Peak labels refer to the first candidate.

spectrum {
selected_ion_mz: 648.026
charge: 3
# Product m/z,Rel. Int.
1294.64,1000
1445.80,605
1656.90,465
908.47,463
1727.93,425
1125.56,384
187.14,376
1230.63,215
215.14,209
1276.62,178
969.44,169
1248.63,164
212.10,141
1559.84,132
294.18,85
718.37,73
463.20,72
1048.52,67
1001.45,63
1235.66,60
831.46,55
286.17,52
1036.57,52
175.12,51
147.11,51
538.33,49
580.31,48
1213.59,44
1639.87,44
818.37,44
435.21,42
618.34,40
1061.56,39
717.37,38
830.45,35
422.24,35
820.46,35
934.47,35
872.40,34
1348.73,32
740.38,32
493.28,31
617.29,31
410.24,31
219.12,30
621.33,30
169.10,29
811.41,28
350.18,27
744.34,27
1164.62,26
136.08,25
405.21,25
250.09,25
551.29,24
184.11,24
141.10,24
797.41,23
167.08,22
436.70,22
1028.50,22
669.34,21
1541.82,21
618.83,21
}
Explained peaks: y3+ +PPH 350.18; y5+ +YR 669.34; y6+ +A 740.38; y7+ +A 811.41; y8+ +P 908.47; y9+ +K 1036.57; y10+ +Q 1164.62; y11+ +A 1235.66; y11++ 618.34; y12+ +I 1348.73; y13+ +P 1445.80; y14+ +N 1559.84; y15+ +P 1656.90; y16+ +A 1727.93; b2+ +TI 215.14; b3+ +A 286.17; y15-NH3+ 1639.87; a2+ 187.14; int AP-CO 141.10; int AP 169.10; int PN-CO 184.11; int PN 212.10; int PIAQ 410.24; int PNPI 422.24; int PNPIA 493.28; int PIAQK 538.33; int PNPIAQ 621.33; immonium Y 136.08
Best match: TIAPNPIAQKPAAYRPPH (0.99)
Modified residues: none
Explained intensity: 51%
Bond coverage: 13 of 17
Measured neutral mass: 1941.056 Da
Cleavage: one end was not made by the enzyme

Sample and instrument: Organism of origin: Arabidopsis thaliana. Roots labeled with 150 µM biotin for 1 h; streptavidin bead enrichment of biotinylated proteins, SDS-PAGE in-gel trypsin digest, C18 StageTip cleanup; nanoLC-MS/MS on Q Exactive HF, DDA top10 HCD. Sample details: strain: Col-0; material: root; treatment: biotin 150 µM, 1 h; extract: streptavidin pull-down of biotinylated proteins. Proteins were subjected to digestion with trypsin. Source instrument: Q Exactive HF. Processing: isotope clusters collapsed and converted to charge 1; other peaks left as measured.